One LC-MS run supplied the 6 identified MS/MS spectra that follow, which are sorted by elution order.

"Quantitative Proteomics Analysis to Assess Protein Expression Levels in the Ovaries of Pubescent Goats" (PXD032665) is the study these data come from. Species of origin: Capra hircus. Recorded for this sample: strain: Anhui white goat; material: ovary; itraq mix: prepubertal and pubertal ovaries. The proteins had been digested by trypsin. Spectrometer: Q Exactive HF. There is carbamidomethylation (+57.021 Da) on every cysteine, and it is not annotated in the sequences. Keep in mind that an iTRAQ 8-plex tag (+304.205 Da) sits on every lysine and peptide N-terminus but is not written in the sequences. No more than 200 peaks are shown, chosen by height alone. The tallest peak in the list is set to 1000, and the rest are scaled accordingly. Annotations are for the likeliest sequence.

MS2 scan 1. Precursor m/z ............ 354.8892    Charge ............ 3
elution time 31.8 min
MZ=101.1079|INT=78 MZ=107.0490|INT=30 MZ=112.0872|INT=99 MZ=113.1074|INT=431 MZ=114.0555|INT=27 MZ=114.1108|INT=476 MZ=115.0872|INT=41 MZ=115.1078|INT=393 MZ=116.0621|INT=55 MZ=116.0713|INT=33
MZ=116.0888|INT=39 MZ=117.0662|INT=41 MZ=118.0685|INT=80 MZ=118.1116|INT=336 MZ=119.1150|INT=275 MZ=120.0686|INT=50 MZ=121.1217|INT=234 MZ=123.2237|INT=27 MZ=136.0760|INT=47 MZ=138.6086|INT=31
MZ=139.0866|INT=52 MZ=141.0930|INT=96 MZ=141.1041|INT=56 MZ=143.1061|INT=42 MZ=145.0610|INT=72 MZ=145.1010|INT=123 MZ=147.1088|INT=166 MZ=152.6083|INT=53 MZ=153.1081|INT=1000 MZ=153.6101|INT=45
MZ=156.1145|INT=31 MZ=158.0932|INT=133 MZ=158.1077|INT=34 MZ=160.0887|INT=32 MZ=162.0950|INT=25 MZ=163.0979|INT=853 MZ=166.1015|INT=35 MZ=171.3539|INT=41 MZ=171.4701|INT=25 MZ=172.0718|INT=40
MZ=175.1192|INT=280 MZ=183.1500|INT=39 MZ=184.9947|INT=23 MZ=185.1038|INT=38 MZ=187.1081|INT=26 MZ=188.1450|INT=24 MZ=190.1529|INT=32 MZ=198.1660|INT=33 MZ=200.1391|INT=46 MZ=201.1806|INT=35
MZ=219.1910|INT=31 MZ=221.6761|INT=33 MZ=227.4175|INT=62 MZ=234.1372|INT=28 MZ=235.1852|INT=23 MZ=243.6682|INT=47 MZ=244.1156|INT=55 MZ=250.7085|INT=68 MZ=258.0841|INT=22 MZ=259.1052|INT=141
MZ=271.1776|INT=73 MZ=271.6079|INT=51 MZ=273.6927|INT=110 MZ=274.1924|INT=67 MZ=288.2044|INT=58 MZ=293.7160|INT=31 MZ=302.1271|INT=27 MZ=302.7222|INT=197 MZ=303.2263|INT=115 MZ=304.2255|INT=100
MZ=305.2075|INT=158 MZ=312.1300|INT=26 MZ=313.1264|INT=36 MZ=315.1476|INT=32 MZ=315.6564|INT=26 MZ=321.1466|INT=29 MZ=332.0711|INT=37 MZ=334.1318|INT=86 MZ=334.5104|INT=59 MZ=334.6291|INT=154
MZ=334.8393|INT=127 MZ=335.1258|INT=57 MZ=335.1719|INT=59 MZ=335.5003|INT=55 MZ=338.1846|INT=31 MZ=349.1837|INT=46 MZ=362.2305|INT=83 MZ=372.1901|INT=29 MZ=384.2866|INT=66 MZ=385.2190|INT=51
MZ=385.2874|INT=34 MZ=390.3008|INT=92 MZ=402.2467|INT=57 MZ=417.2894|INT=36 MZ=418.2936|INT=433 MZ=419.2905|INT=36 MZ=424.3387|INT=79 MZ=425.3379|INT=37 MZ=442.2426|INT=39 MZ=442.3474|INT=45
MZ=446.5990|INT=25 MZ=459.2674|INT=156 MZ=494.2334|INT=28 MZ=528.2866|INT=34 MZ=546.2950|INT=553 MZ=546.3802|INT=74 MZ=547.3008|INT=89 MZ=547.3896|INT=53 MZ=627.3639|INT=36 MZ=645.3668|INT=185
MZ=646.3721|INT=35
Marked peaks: {"175.1192": "y1 +R", "288.2044": "y2 +L", "402.2467": "y3 +N", "459.2674": "y4 +G", "546.2950": "y5 +S", "645.3668": "y6 +V", "418.2936": "b1 +I", "158.0932": "y1-NH3", "271.1776": "y2-NH3", "385.2190": "y3-NH3", "442.2426": "y4-NH3", "528.2866": "y5-H2O", "627.3639": "y6-H2O", "390.3008": "a1", "259.1052": "internal SGN", "372.1901": "internal SGNL", "112.0872": "immonium R-NH3", "113.1074": "reporter", "114.1108": "reporter", "115.1078": "reporter", "118.1116": "reporter", "119.1150": "reporter", "121.1217": "reporter", "547.3008": "y5 iso1", "646.3721": "y6 iso1"}
Putative peptide: IVSGNLR (prob. 99%)
Protein: UTP--glucose-1-phosphate uridylyltransferase (UGP2, A0A8C2QV41)
Protein's organism: Capra hircus

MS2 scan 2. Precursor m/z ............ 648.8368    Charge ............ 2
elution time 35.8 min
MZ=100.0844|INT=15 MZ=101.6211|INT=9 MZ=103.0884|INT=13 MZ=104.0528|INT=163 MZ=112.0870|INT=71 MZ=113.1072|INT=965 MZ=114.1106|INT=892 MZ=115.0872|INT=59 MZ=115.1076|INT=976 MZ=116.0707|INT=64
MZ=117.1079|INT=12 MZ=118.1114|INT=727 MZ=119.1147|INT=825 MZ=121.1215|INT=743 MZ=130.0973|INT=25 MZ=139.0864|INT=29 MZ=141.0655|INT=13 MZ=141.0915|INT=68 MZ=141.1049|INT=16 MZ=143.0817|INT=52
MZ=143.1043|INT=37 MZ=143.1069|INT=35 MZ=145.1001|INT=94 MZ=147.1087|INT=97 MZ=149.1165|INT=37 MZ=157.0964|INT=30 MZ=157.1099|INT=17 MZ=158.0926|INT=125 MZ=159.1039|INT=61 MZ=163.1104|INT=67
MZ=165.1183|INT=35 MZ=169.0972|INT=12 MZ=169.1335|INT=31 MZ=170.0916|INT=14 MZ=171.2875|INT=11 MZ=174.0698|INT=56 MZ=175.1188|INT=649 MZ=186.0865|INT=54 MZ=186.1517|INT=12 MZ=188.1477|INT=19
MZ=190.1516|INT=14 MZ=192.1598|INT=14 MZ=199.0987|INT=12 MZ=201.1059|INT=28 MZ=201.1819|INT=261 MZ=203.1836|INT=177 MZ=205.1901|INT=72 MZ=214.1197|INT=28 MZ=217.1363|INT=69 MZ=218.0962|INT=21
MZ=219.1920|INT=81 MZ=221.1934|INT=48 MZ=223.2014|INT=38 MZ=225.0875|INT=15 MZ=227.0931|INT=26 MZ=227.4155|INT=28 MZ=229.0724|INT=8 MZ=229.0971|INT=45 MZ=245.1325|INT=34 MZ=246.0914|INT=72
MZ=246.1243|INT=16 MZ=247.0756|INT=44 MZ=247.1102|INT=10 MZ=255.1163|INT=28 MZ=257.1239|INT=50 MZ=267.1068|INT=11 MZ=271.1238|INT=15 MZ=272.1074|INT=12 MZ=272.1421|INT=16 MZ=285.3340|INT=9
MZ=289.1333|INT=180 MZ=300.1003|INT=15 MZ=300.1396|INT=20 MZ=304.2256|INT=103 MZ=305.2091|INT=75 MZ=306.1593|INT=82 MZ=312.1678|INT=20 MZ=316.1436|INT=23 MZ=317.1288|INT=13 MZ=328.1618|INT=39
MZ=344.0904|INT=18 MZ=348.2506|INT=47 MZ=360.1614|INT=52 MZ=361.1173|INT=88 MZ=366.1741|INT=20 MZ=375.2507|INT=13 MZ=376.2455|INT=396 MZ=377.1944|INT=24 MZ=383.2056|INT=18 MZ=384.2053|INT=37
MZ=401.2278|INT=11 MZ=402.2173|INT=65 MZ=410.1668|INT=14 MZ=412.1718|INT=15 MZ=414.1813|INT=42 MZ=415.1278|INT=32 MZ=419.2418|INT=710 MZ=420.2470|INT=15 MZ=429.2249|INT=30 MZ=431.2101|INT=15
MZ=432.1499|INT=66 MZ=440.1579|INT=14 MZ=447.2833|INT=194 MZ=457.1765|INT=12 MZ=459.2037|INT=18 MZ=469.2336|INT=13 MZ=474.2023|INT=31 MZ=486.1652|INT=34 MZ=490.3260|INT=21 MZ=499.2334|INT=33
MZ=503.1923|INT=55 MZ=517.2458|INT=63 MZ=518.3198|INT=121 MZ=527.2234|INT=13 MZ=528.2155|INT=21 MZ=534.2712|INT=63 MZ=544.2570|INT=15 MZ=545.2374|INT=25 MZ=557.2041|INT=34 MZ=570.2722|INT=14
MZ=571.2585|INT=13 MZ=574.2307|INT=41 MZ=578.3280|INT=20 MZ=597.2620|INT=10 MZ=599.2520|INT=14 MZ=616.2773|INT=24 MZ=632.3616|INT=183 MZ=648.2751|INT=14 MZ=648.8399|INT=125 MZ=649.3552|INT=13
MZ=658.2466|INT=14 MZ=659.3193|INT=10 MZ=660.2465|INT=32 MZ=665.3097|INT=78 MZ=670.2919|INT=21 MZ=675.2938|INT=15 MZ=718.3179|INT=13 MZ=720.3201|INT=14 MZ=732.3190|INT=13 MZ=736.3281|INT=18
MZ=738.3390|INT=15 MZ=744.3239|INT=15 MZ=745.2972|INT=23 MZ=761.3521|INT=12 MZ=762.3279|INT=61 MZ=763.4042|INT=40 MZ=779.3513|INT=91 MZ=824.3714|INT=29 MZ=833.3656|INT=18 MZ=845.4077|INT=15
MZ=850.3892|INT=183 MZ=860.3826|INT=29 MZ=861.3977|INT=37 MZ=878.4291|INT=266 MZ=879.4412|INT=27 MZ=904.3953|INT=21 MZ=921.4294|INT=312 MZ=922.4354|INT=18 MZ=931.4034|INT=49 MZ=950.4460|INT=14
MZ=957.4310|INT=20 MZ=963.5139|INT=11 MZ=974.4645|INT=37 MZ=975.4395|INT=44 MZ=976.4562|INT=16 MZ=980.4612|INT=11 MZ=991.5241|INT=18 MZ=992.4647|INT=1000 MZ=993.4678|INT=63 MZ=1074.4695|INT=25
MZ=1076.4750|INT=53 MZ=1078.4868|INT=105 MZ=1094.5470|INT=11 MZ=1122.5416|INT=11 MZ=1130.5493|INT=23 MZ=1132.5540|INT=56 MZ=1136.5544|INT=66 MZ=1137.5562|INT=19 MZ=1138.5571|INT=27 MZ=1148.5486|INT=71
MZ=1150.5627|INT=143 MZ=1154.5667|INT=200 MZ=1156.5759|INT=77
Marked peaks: {"175.1188": "y1 +R", "306.1593": "y2 +M", "419.2418": "y3 +L", "534.2712": "y4 +D", "665.3097": "y5 +M", "779.3513": "y6 +N", "850.3892": "y7 +A", "921.4294": "y8 +A", "376.2455": "b1 +A", "447.2833": "b2 +A", "518.3198": "b3 +A", "632.3616": "b4 +N", "763.4042": "b5 +M", "878.4291": "b6 +D", "991.5241": "b7 +L", "1122.5416": "b8 +M", "158.0926": "y1-NH3", "289.1333": "y2-NH3", "402.2173": "y3-NH3", "517.2458": "y4-NH3", "761.3521": "y6-H2O", "762.3279": "y6-NH3", "833.3656": "y7-NH3", "904.3953": "y8-NH3", "861.3977": "b6-NH3", "348.2506": "a1", "490.3260": "a3", "963.5139": "a7", "648.8399": "precursor 2+", "115.0872": "internal AA-CO", "143.0817": "internal AA", "186.0865": "internal AN", "217.1363": "internal LM-CO", "218.0962": "internal NM-CO", "245.1325": "internal LM", "246.0914": "internal NM", "247.0756": "internal MD", "257.1239": "internal AAN", "317.1288": "internal ANM", "361.1173": "internal NMD", "432.1499": "internal ANMD", "474.2023": "internal NMDL", "104.0528": "immonium M", "112.0870": "immonium R-NH3", "305.2091": "cleaved tag", "113.1072": "reporter", "114.1106": "reporter", "115.1076": "reporter", "117.1079": "reporter", "118.1114": "reporter", "119.1147": "reporter", "121.1215": "reporter", "420.2470": "y3 iso1", "922.4354": "y8 iso1"}
Putative peptide: AAANMDLMR (prob. 99%)

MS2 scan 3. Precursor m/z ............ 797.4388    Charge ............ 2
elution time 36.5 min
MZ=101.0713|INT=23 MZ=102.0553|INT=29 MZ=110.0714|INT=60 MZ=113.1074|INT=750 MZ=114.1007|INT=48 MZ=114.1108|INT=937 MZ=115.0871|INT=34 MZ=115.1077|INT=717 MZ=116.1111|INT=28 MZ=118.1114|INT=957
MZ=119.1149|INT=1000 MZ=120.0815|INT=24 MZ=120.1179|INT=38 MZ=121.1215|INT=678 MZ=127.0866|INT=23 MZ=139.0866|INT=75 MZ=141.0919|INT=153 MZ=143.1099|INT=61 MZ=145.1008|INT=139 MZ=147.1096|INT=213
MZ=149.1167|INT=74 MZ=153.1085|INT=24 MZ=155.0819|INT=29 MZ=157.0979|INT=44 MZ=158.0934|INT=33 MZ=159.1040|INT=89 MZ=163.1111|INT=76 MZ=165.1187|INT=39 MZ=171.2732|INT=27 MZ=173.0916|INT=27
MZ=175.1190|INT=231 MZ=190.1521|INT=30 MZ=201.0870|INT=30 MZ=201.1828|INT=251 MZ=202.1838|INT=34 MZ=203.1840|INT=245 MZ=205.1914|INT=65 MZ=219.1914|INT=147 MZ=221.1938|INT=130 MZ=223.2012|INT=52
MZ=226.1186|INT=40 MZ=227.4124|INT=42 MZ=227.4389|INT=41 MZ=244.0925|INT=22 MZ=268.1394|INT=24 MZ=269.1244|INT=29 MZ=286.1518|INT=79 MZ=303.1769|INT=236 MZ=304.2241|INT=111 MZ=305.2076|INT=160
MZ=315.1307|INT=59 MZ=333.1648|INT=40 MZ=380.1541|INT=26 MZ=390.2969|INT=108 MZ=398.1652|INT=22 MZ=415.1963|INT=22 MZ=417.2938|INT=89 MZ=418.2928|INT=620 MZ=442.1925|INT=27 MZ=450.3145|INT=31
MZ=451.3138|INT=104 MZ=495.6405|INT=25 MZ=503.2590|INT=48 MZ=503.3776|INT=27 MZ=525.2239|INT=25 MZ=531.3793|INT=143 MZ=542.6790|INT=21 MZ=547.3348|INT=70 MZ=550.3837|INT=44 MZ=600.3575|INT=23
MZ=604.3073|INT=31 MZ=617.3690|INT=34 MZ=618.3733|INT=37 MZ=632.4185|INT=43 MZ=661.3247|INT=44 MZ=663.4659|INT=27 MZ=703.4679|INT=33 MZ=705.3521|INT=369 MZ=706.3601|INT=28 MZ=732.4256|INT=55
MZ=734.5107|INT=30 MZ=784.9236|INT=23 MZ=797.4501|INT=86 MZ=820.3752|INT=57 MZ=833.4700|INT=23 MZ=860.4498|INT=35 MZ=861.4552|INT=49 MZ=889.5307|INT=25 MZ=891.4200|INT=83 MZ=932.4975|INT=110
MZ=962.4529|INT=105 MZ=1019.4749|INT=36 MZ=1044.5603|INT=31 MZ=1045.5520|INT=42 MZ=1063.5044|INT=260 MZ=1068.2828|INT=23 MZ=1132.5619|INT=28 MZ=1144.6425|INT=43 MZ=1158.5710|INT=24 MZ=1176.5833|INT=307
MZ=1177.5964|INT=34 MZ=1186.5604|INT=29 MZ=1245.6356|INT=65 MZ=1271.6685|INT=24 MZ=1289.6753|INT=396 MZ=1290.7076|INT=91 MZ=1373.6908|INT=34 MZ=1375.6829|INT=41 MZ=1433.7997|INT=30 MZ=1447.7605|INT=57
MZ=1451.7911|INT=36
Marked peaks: {"175.1190": "y1 +R", "303.1769": "y2 +Q", "503.2590": "y4 +AE", "604.3073": "y5 +T", "705.3521": "y6 +T", "820.3752": "y7 +D", "891.4200": "y8 +A", "962.4529": "y9 +A", "1063.5044": "y10 +T", "1176.5833": "y11 +I", "418.2928": "b1 +L", "531.3793": "b2 +I", "632.4185": "b3 +T", "703.4679": "b4 +A", "889.5307": "b6 +AD", "158.0934": "y1-NH3", "286.1518": "y2-NH3", "415.1963": "y3-NH3", "1158.5710": "y11-H2O", "1144.6425": "b9-H2O", "390.2969": "a1", "503.3776": "a2", "101.0713": "immonium Q", "102.0553": "immonium E", "113.1074": "reporter", "114.1108": "reporter", "115.1077": "reporter", "116.1111": "reporter", "118.1114": "reporter", "119.1149": "reporter", "120.1179": "reporter", "121.1215": "reporter", "706.3601": "y6 iso1", "1177.5964": "y11 iso1"}
Putative peptide: LITAADTTAEQR (prob. 99%)
Probable co-eluting peptide: IEANEALVK [z=2] - b2 547.3348, y2 550.3837, b3 618.3733, y3 663.4659, y4 734.5107, b5 861.4552, b6 932.4975

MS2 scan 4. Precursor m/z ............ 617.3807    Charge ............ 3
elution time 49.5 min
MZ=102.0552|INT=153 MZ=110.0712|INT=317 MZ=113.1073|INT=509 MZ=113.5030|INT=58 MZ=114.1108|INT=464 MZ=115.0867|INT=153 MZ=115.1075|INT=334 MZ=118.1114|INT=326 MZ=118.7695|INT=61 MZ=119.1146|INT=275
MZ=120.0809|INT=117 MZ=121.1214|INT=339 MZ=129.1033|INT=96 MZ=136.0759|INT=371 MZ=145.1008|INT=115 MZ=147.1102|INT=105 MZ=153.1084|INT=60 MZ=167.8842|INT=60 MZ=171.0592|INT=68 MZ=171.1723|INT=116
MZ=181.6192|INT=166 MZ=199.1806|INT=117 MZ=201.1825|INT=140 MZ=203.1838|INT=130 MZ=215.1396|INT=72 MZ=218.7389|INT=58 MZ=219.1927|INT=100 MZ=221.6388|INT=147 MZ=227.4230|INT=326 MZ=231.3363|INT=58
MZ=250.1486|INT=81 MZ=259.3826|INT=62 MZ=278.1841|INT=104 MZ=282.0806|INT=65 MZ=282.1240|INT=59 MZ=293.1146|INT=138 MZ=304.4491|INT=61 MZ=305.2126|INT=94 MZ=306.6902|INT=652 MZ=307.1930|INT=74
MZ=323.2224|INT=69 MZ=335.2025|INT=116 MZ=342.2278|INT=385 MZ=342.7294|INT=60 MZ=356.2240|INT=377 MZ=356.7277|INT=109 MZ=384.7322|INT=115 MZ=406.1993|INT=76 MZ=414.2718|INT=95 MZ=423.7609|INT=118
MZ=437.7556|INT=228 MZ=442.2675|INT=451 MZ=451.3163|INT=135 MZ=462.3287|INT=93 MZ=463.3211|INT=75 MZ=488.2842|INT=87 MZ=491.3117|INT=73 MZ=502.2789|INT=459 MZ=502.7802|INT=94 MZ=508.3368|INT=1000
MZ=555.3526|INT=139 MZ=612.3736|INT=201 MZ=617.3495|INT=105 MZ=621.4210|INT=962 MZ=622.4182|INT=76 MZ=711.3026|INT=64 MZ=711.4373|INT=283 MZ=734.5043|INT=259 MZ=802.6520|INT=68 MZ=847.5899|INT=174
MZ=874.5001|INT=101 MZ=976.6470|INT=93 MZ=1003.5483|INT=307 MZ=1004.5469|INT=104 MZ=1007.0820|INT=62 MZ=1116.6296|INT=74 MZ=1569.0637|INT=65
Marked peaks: {"451.3163": "y1 +K", "621.4210": "y3 +AV", "734.5043": "y4 +L", "847.5899": "y5 +I", "1003.5483": "b6", "502.2789": "b6 2+", "1116.6296": "b7 +I", "102.0552": "immonium E", "305.2126": "cleaved tag", "113.1073": "reporter", "114.1108": "reporter", "115.1075": "reporter", "118.1114": "reporter", "119.1146": "reporter", "121.1214": "reporter", "502.7802": "b6 2+ iso1", "1004.5469": "b6 iso1"}
Putative peptide: GREQDLILAVK (prob. 90%)

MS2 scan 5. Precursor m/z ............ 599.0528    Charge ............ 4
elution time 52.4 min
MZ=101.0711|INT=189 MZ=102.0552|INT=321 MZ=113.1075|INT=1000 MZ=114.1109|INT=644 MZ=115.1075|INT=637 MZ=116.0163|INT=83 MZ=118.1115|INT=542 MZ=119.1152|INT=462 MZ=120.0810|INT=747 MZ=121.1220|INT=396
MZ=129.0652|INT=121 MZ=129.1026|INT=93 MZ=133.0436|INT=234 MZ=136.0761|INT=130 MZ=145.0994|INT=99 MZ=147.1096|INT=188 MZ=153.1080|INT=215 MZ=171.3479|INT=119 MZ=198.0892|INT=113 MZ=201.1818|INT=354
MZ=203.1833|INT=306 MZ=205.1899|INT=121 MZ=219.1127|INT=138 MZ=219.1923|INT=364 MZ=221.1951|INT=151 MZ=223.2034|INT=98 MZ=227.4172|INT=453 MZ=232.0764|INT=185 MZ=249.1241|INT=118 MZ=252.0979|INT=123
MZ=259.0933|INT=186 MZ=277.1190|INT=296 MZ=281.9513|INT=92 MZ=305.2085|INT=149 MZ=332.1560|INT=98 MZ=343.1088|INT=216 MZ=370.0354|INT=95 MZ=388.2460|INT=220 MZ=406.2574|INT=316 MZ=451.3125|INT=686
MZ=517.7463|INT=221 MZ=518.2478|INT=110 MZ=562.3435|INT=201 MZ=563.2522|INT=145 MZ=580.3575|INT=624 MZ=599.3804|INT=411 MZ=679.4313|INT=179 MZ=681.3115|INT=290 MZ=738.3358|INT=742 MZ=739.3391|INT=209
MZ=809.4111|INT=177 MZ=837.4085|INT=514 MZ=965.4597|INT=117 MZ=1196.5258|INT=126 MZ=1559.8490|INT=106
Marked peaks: {"451.3125": "y1 +K", "580.3575": "y2 +E", "679.4313": "y3 +V", "406.2574": "b1 +T", "681.3115": "b3 +CD", "738.3358": "b4 +G", "837.4085": "b5 +V", "965.4597": "b6 +Q", "1196.5258": "b8 +CA", "562.3435": "y2-H2O", "388.2460": "y4-NH3 2+", "809.4111": "a5", "219.1127": "internal AF", "249.1241": "internal FE-CO", "277.1190": "internal FE", "101.0711": "immonium Q", "102.0552": "immonium E", "133.0436": "immonium C(cam)", "305.2085": "cleaved tag", "113.1075": "reporter", "114.1109": "reporter", "115.1075": "reporter", "118.1115": "reporter", "119.1152": "reporter", "121.1220": "reporter", "739.3391": "b4 iso1"}
Putative peptide: TCDGVQCAFEELVEK (prob. 99%)
Protein: Ras-related protein Rab-18 (RAB18, A0A8C2NP15)
Protein's organism: Capra hircus

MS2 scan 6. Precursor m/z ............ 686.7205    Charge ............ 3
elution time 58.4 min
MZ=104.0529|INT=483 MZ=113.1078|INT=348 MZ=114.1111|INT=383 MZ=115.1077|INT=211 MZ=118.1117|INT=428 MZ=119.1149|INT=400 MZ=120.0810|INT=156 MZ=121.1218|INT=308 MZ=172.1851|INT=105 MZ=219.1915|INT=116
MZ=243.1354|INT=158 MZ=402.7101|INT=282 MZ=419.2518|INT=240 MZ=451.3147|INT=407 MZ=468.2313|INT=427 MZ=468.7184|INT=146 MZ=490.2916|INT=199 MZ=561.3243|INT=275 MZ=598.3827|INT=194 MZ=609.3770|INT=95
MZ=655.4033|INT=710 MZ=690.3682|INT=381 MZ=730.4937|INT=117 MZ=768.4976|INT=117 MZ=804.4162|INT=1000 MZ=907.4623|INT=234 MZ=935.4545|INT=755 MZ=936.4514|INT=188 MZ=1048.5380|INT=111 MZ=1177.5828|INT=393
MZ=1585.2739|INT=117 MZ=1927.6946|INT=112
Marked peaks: {"451.3147": "y1 +K", "598.3827": "y2 +F", "655.4033": "y3 +G", "768.4976": "y4 +L", "419.2518": "b1 +N", "490.2916": "b2 +A", "561.3243": "b3 +A", "690.3682": "b4 +E", "804.4162": "b5 +N", "935.4545": "b6 +M", "1048.5380": "b7 +L", "1177.5828": "b8 +E", "907.4623": "a6", "243.1354": "internal LE", "104.0529": "immonium M", "113.1078": "reporter", "114.1111": "reporter", "115.1077": "reporter", "118.1117": "reporter", "119.1149": "reporter", "121.1218": "reporter", "936.4514": "b6 iso1"}
Putative peptide: NAAENMLEILGFK (prob. 99%)